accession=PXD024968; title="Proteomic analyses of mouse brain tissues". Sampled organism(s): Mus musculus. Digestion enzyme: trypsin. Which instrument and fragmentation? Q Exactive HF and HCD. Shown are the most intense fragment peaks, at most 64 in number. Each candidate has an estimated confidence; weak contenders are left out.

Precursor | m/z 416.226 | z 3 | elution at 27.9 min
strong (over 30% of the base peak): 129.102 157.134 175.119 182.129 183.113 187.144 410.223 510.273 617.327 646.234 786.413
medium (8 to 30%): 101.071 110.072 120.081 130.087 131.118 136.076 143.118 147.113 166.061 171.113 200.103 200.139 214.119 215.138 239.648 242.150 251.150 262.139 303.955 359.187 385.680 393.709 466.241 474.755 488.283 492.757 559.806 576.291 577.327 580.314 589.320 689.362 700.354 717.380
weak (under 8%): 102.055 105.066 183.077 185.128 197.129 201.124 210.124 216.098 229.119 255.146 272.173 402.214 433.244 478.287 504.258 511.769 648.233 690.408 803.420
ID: QVAQNLDRFR
Estimated confidence: 99%
Modifications: none
Formula: C53H87N19O16
Share of listed intensity explained: 31%
Backbone bonds with an ion: 5 of 9
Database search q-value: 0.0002
Protein match: Delta-1-pyrroline-5-carboxylate dehydrogenase, mitochondrial (Aldh4a1, Q8CHT0)
Position in protein: 296-305
Organism: Mus musculus
Precursor neutral mass: 1245.656 Da
Identified fragments:
101.07	a1
120.08	immonium F
175.12	y1
200.14	a2
210.12	b2-H2O
239.65	y3^2
402.21	y6-NH3^2
410.22	parent-H2O^3
466.24	y7-NH3^2
474.76	y7^2
478.29	y3
510.27	y8^2
559.81	y9^2
576.29	y4-NH3
803.42	y6-NH3